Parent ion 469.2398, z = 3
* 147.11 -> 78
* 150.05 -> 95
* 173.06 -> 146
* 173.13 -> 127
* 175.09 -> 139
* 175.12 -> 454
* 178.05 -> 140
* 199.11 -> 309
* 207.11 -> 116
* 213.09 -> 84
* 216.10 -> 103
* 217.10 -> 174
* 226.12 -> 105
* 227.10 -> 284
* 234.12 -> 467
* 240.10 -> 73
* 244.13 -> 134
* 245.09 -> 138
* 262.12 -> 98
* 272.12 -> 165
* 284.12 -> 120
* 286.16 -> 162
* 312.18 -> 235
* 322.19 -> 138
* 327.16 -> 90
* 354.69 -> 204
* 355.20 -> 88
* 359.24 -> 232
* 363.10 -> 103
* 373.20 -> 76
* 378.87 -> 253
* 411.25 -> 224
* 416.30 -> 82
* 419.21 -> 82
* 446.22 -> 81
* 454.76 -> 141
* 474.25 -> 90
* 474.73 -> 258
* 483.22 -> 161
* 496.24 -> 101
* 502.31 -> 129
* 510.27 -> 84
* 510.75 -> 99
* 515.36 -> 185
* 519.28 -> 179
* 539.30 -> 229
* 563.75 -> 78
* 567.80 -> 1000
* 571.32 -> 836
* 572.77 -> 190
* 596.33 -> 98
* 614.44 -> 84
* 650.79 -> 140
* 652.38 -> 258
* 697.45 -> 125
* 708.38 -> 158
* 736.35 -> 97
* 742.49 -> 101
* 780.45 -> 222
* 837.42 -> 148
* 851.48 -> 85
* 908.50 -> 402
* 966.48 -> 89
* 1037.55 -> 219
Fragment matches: b2 173.06 | y1 175.12 | a3 244.13 | b3 272.12 | internal PEG 284.12 | y2 312.18 | y10+++ 378.87 | y3 411.25 | y8++ 454.76 | y9-H2O++ 510.27 | y9++ 519.28 | y4 539.30 | y10++ 567.80 | y5 652.38 | y6 780.45 | y7 851.48 | y8 908.50 | y9 1037.55
Interpretation: DGVPEGAQLQVHR [90%]
Mods: none | Share of listed intensity explained: 39% | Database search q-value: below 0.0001 | Order not shown by the fragments: D1-G2
Likely interfering peptide: TNSTFNQVVLKR, charge 3, m/z 469.59; its peaks: b2 216.10 | y3 416.30 | y4 515.36 | y5 614.44 | y6 742.49

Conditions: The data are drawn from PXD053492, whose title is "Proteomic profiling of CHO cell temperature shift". Sample from Cricetulus griseus. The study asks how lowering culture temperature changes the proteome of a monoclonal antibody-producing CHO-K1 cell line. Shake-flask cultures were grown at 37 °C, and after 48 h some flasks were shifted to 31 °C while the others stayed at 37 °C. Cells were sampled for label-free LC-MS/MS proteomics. Cleavage enzyme: trypsin. Data were collected with HCD fragmentation on Orbitrap Eclipse.